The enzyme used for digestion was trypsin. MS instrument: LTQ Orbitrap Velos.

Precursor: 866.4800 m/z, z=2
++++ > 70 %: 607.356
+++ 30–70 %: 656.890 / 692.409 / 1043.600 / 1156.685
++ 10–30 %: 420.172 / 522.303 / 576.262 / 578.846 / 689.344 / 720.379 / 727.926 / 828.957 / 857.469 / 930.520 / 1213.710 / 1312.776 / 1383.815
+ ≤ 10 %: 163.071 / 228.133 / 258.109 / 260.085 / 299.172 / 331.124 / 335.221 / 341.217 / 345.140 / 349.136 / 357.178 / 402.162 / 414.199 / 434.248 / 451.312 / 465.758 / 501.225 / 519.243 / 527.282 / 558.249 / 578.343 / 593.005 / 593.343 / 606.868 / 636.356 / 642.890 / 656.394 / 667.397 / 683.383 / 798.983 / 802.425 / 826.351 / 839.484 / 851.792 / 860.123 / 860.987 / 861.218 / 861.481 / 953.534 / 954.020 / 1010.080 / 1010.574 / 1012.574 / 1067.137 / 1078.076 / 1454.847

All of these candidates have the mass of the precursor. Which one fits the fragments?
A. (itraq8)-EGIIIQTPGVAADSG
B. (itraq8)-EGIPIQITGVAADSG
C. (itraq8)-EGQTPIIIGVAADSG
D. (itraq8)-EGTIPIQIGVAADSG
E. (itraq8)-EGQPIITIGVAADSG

The answer is (itraq8)-EGQTPIIIGVAADSG, option C.

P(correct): 0.99
Explained peaks:
163.071,y2
228.133,internal-GVA
258.109,internal-AAD
260.085,y3-H2O
299.172,internal-GVAA
331.124,y4-H2O
341.217,internal-IGVA
345.140,internal-AADS
349.136,y4
357.178,internal-VAAD
402.162,y5-H2O
420.172,y5
434.248,b1
501.225,y6-H2O
519.243,y6
558.249,y7-H2O
576.262,y7
689.344,y8
720.379,b4
802.425,y9
857.469,p-H2O 2+
930.520,b6
1012.574,y11
1043.600,b7
1156.685,b8
1213.710,b9
1312.776,b10
1383.815,b11
1454.847,b12